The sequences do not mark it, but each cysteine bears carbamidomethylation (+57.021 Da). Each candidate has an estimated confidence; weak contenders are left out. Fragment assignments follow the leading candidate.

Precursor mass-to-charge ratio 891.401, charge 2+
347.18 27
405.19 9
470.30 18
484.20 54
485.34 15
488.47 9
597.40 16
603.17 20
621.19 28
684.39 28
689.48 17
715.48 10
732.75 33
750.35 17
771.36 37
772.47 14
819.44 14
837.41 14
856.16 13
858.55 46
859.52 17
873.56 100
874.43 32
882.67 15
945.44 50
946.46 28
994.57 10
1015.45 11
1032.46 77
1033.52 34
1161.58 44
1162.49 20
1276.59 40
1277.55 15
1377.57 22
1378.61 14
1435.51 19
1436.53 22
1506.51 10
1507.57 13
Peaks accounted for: [(347.18, "y3"), (405.19, "b4"), (484.20, "y4"), (485.34, "y4 13C"), (597.40, "y5"), (603.17, "b6-H2O"), (621.19, "b6"), (684.39, "y6"), (689.48, "y13 2+"), (732.75, "y14 2+"), (750.35, "b7"), (771.36, "y7"), (772.47, "y7 13C"), (837.41, "b8"), (858.55, "y8"), (859.52, "y8 13C"), (882.67, "p-H2O 2+"), (945.44, "y9"), (946.46, "y9 13C"), (1015.45, "y10-NH3"), (1032.46, "y10"), (1033.52, "y10 13C"), (1161.58, "y11"), (1162.49, "y11 13C"), (1276.59, "y12"), (1277.55, "y12 13C"), (1377.57, "y13"), (1378.61, "y13 13C"), (1435.51, "b14"), (1506.51, "b15")]
First choice: (+26.02)-AGYSTDESSSSSLHATR
Posterior probability: 0.80
Observed mass: 1780.787 Da

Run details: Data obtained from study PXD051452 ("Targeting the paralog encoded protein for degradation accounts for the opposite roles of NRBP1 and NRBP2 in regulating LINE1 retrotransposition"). Sampled organism(s): Homo sapiens. The sample: strain: MCF-7; material: cells; extract: immunoprecipitate, in-gel trypsin digest. The protease used was trypsin. MS2 resolution: low (0.5 m/z tolerance).